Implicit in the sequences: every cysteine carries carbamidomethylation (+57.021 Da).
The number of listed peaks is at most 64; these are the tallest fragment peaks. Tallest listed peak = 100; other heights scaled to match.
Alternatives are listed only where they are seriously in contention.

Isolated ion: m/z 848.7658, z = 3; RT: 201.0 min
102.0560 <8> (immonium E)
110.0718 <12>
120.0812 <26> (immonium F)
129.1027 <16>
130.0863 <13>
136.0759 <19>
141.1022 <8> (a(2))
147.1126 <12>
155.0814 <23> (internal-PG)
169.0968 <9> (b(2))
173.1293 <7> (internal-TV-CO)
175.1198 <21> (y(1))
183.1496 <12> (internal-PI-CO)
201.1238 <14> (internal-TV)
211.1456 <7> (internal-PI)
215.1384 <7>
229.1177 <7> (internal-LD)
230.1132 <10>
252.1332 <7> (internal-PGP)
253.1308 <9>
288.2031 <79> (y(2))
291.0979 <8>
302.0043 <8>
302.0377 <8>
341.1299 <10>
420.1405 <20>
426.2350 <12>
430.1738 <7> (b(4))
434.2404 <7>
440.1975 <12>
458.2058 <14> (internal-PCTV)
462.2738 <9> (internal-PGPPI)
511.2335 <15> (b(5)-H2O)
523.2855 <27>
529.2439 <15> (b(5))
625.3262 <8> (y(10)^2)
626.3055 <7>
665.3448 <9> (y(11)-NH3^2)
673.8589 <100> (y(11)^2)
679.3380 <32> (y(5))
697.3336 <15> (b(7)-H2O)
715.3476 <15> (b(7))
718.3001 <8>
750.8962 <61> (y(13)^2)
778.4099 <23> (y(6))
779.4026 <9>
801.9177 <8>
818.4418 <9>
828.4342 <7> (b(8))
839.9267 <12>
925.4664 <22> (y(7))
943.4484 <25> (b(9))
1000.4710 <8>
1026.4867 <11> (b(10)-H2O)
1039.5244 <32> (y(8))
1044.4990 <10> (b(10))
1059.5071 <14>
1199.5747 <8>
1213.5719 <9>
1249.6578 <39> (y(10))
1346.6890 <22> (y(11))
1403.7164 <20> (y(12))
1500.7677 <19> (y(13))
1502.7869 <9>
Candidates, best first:
1. APCTVSVLDTPGPPINFVFEDIR (firm, 99%)
PTMs: only the fixed ones; Chemical formula: C115H178N28O35S; Theoretical neutral mass: 2543.2730 Da; Precursor error: +1.0 ppm; Explained intensity: 71%; Bonds covered: 16 of 22; Protein match: Titin (TTN, Q8WZ42); Protein positions: 15719-15741; Organism: Homo sapiens; Residues whose order the peaks leave open: A1-P2, C3-T4, S6-V7, P14-I15, F19-D21

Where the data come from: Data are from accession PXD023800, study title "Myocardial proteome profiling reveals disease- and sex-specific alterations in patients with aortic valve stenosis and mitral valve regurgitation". The sample was taken from Homo sapiens. Experimental condition: run type: pooled QC; method: Q Exactive HF-X, label-free data-dependent acquisition, unfractionated. Proteolysis was carried out with trypsin. Fragmentation technique: HCD.